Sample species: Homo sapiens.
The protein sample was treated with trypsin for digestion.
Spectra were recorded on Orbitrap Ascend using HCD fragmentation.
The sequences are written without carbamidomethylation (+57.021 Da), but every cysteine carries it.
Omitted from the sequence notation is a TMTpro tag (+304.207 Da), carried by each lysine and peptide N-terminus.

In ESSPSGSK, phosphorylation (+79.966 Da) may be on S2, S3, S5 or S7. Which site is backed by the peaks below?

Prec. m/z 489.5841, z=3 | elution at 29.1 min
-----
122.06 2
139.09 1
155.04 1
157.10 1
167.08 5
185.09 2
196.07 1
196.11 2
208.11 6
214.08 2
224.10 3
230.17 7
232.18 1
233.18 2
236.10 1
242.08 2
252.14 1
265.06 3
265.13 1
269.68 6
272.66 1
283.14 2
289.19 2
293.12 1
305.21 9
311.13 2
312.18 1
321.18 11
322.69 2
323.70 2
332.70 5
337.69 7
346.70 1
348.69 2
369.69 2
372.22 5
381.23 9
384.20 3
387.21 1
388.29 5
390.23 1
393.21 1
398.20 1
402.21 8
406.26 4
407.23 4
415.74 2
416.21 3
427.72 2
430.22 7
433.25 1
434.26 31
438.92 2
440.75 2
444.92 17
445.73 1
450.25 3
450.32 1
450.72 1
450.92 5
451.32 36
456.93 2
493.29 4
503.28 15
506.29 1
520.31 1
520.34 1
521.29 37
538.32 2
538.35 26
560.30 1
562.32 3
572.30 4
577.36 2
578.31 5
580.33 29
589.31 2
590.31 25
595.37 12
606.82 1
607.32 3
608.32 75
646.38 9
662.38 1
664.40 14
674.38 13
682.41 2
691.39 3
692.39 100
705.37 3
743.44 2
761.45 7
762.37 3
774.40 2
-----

Position of the modification: S5. Written out: ESSPS(+79.97)GSK. S5 accounts for y5^2 at 430.22, b3 at 608.32 and y4 at 762.37, which S3 cannot do. Looking at y2^2 at 269.68, y2 at 538.35 and y3 at 595.37, the match is with S5, not with S7. Ion evidence (y5^2 at 430.22, b2 at 521.29 and b3 at 608.32) fits S5, not S2.

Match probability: 99%
Ion assignments: y1 +K at 451.32 | y2 +S at 538.35 | y2^2 at 269.68 | y3 +G at 595.37 | y4 +S(+79.97) at 762.37 | y5^2 +P at 430.22 | b1 +E at 434.26 | b2 +S at 521.29 | b3 +S at 608.32 | b4 +P at 705.37 | y2-H2O at 520.34 | y3-H2O at 577.36 | y3-H2O^2 at 289.19 | y4-H3PO4 at 664.40 | y4-H3PO4^2 at 332.70 | y5-H3PO4 at 761.45 | y5-H3PO4^2 at 381.23 | b2-H2O at 503.28 | b3-H2O at 590.31 | b5-H3PO4 at 774.40 | a1 at 406.26 | a2 at 493.29 | a3 at 580.33 | precursor-H3PO4^3 at 456.93 | internal-SP-CO at 157.10 | internal-SP-H2O at 167.08 | internal-SP at 185.09 | internal-PS(+79.97) at 265.06 | cleaved tag at 305.21